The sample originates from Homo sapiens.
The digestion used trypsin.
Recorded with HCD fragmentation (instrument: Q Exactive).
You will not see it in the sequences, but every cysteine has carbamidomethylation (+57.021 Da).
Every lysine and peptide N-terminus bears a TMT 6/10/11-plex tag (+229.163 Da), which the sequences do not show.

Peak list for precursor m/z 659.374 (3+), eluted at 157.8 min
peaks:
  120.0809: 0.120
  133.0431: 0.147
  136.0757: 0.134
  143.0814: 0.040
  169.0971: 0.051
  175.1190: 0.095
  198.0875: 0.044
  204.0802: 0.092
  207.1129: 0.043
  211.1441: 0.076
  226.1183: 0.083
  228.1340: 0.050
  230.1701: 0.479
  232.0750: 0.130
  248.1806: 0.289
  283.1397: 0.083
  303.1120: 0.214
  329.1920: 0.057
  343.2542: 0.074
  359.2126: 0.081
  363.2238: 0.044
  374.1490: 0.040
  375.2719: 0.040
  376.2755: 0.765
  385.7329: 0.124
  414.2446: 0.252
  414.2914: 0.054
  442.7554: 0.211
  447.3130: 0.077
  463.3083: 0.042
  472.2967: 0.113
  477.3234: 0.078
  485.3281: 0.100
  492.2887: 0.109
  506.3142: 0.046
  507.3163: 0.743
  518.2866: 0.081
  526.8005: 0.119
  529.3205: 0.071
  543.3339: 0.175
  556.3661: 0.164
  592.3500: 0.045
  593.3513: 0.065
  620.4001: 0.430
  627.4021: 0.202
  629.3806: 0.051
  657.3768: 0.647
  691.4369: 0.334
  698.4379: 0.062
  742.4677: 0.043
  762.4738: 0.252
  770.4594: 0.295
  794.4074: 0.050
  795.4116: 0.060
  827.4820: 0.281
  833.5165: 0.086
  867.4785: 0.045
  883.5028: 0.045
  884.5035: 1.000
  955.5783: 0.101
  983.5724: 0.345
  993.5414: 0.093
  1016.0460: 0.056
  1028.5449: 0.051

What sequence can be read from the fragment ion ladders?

At charge 3+, a precursor m/z of 659.374 gives a neutral mass of 1975.100 Da.

The y-ion series, read from the C-terminus, with a start of 19.018 (water plus a proton):
y1 376.2755: +357.2577 = K(+229.16)
y2 507.3163: +131.0408 = M
y3 620.4001: +113.0838 = L/I
y4 691.4369: +71.0368 = A
y5 762.4738: +71.0369 = A
y6 833.5165: +71.0427 = A
y7 993.5414: +160.0249 = C(+57.02)
Spacing between the final y ion and MH+: 982.57 = a gap, not read here

We read the b series from the N-terminus, starting from a proton (1.007):
b1 359.2126: +358.2053 = E with the terminal +229.16
b2 472.2967: +113.0841 = L/I
b3 543.3339: +71.0372 = A
b4 657.3768: +114.0429 = N
b5 770.4594: +113.0826 = L/I
b6 827.4820: +57.0226 = G
b7 884.5035: +57.0215 = G
b8 983.5724: +99.0689 = V

The match is the peptide ELANLGGVCAAALMK. Its calculated mass is 1975.100 Da. Telling L from I takes more than these masses.

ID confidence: 0.99
Explained peaks:
- 133.0431: Imm-C(cam)
- 143.0814: internal AA
- 204.0802: internal CA-CO
- 228.1340: internal NL
- 230.1701: cleaved tag
- 232.0750: internal CA
- 303.1120: internal CAA
- 359.2126: b1+
- 374.1490: internal GGVC
- 376.2755: y1+
- 472.2967: b2+
- 507.3163: y2+
- 543.3339: b3+
- 620.4001: y3+
- 629.3806: a4+
- 657.3768: b4+
- 691.4369: y4+
- 742.4677: a5+
- 762.4738: y5+
- 770.4594: b5+
- 827.4820: b6+
- 833.5165: y6+
- 867.4785: b7-NH3+
- 884.5035: b7+
- 955.5783: a8+
- 983.5724: b8+
- 993.5414: y7+